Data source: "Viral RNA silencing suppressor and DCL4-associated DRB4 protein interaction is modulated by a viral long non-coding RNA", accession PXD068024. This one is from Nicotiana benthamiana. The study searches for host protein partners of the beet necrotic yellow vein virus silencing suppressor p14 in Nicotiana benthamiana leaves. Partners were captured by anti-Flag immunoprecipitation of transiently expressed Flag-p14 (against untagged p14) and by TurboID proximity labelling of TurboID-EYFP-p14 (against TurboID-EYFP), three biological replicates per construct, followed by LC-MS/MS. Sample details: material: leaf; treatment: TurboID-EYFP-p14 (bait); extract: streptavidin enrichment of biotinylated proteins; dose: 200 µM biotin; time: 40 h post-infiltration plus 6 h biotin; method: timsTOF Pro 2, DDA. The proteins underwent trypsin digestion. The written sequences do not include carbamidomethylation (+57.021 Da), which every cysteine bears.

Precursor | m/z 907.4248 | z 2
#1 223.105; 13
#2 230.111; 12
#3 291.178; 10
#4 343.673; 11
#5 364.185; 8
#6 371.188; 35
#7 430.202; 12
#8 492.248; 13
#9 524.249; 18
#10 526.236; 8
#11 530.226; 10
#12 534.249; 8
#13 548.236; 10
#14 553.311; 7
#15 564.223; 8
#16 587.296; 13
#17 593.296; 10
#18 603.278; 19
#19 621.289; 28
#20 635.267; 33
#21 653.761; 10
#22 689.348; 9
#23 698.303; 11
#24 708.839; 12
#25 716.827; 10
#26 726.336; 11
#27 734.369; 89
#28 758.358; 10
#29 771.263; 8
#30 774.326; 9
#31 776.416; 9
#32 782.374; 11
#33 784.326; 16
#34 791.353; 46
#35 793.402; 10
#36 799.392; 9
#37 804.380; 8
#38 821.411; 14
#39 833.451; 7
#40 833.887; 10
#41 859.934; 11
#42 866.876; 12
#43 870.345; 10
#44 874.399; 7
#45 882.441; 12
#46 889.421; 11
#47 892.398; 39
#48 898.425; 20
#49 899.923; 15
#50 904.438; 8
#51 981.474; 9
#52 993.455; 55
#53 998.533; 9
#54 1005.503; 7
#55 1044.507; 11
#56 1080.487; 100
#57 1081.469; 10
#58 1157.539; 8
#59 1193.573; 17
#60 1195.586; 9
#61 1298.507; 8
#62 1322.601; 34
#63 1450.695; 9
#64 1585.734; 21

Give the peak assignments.
  548.236 y4
  635.267 y5 +S
  791.353 y7 +GV
  892.398 y8 +T
  993.455 y9 +T
  1080.487 y10 +S
  1193.573 y11 +L
  1322.601 y12 +E
  782.374 y14^2 +IQ
  364.185 b3 +SYI
  492.248 b4 +Q
  621.289 b5 +E
  734.369 b6 +L
  821.411 b7 +S
  530.226 y4-H2O
  774.326 y7-NH3
  874.399 y8-H2O
  716.827 y13-H2O^2
  603.278 b5-H2O
  804.380 b7-NH3
  904.438 b8-H2O
  1005.503 b9-H2O
  223.105 a2
  593.296 a5
  898.425 parent-H2O^2

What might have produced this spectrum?
#1 SYIQELSTTGVSDEER [confident]

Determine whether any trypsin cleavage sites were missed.
None present.